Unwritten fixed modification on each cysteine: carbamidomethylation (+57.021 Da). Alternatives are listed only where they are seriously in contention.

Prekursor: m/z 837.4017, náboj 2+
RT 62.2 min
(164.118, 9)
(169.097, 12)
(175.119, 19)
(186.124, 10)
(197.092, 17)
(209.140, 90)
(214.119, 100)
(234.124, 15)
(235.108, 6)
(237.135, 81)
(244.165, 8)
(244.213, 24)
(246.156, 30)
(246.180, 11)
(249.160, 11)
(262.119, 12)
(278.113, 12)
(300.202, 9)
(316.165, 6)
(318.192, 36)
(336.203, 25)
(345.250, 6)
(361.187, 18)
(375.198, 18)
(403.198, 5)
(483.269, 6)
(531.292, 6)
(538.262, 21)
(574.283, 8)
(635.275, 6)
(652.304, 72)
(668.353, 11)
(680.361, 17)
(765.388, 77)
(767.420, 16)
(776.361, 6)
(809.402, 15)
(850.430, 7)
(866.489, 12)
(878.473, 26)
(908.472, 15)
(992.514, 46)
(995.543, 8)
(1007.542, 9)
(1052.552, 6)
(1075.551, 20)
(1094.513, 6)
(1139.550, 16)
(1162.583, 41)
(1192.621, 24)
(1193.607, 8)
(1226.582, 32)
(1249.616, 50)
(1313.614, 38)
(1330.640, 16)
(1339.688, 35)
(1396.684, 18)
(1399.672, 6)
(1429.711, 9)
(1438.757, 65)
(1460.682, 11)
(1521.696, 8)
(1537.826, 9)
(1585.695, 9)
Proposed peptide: VNFSSM(+15.99)NLINYEAR
Match confidence: 0.99
Modifications: oxidation on M6
Bond coverage: 12 of 13
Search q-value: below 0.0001
Neutral mass: 1672.789 Da
Order not shown by the fragments: V1-N2
Annotation: y1 175.119, a2 186.124, b2-NH3 197.092, b2 214.119, y2 246.156, b3 361.187, y3 375.198, y4 538.262, y5-NH3 635.275, y5 652.304, y6 765.388, y7 878.473, y8 992.514, y9-CH4SO 1075.551, y9 1139.550, y10-CH4SO 1162.583, y10 1226.582, y11-CH4SO 1249.616, y11 1313.614, y12-CH4SO 1396.684, y12 1460.682
Further peaks fit a co-eluting peptide: HVVFGQVVEGYDVVK, 2+, precursor 837.95. Ions: b2 237.135, y2 246.180, b3 336.203, y3 345.250, b4 483.269, b6 668.353, y6 680.361, b7 767.420, y7 809.402, b8 866.489, y8 908.472, y9 1007.542, b10 1052.552, y11 1192.621, b12 1330.640, y12 1339.688, b13 1429.711, y13 1438.757, y14 1537.826

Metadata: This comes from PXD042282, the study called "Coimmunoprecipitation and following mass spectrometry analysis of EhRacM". Organism(s): Entamoeba histolytica HM-1:IMSS. Protein cleavage by trypsin. The instrument used was Orbitrap Fusion Lumos.